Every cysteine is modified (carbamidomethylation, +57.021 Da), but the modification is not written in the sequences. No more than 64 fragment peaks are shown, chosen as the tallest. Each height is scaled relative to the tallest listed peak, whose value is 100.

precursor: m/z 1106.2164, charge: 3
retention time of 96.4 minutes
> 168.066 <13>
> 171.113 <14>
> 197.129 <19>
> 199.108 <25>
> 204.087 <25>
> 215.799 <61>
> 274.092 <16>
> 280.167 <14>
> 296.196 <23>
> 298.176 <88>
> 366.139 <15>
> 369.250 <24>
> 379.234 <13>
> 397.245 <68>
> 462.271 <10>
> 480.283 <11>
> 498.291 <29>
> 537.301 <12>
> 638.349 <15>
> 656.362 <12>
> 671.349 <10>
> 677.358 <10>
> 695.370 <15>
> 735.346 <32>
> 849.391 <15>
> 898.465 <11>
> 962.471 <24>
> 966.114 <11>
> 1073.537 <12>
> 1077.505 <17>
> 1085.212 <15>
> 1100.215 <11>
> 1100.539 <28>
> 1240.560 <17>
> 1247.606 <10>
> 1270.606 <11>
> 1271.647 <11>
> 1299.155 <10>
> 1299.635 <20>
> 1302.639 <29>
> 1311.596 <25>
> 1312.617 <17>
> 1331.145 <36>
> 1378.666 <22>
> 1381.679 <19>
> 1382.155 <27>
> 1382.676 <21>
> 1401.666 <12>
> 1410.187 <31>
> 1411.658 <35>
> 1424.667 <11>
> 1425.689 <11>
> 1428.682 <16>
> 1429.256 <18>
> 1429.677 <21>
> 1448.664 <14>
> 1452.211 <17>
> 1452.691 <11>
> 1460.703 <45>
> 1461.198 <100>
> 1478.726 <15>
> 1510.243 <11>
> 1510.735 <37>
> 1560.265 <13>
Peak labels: 1461.198 is b29-NH3++, 298.176 is b3, 397.245 is b4, 1460.703 is y28++, 1331.145 is y25++, 735.346 is y7, 1410.187 is y27++, 498.291 is b5, 1302.639 is y24++, 1100.539 is parent-NH3+++, 1311.596 is y12, 199.108 is b2, 369.250 is a4, 962.471 is y9, 296.196 is internal PVV, 1381.679 is y26++, 197.129 is internal PV, 1452.211 is y28-NH3++, 1077.505 is y10, 1240.560 is y11, 849.391 is y8, 638.349 is b7-H2O, 695.370 is b8-H2O, 280.167 is b3-H2O, 171.113 is a2, 379.234 is b4-H2O, 537.301 is b6-H2O, 656.362 is b7, 1401.666 is y27-NH3++, 1424.667 is y13, 480.283 is b5-H2O, 1100.215 is parent-H2O+++, 1271.647 is b13, 1510.243 is y29++, 1247.606 is y12-CH4SO, 671.349 is y7-CH4SO
Proposed sequence: TPVVTGTGPNFSLGELQGHLAYDLNPASTGM[+15.9949]R
Estimated confidence: 90%
Mods: oxidation on M31 | Precursor mass error: +2.4 ppm | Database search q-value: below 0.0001 | Protein: Nuclear factor 1 (NFIC, A0AAA9TBG7) | Position in protein: 259-290 | Species: Bos taurus | Measured neutral mass: 3315.627 Da | Stretches of unproven order: T1-P2, P9-L13, G14-H19, P26-R32

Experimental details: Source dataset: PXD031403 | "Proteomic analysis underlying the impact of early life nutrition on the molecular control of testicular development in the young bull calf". Sample source (organism): Bos taurus. Experimental condition: material: testes parenchyma. Proteins were cut into peptides with trypsin. Fragmentation: HCD; instrument: Q Exactive.